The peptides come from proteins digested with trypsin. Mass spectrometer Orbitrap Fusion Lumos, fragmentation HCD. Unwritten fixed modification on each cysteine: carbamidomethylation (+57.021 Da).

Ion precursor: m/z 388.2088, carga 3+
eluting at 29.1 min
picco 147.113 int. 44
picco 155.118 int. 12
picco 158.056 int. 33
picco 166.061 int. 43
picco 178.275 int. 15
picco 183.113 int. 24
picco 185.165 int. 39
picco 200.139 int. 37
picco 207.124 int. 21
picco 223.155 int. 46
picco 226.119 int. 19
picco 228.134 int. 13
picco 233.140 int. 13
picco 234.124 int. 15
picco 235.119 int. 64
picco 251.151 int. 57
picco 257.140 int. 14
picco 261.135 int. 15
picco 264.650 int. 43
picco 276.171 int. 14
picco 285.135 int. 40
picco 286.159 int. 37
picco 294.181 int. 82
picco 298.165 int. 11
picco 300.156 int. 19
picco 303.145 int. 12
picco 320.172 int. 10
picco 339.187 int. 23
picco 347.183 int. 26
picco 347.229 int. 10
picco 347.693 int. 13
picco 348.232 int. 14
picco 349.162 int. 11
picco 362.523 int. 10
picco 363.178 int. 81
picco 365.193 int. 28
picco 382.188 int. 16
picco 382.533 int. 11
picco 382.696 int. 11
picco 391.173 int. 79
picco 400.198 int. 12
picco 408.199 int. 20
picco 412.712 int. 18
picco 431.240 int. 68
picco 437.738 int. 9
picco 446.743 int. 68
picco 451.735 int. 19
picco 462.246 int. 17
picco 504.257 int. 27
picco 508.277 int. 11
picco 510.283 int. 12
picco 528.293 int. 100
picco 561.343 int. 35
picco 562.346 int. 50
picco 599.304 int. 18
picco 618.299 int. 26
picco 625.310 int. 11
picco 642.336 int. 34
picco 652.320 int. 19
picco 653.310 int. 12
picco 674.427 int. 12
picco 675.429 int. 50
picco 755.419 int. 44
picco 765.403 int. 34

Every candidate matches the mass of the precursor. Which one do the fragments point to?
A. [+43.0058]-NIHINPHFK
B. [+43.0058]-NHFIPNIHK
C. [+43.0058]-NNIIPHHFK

The answer is A.

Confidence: 85%
Ion assignments:
147.11: y(1)
294.18: y(2)
431.24: y(3)
528.29: y(4)
264.65: y(4)(2+)
642.34: y(5)
755.42: y(6)
446.74: y(7)(2+)
298.17: y(7)(3+)
158.06: b(1)
408.20: b(3)
276.17: y(2)-18
510.28: y(4)-18
625.31: y(5)-17
391.17: b(3)-17
504.26: b(4)-17
618.30: b(5)-17
382.53: precursor-17(3+)
349.16: int NPH
365.19: int HIN
382.19: int PHF
462.25: int HINP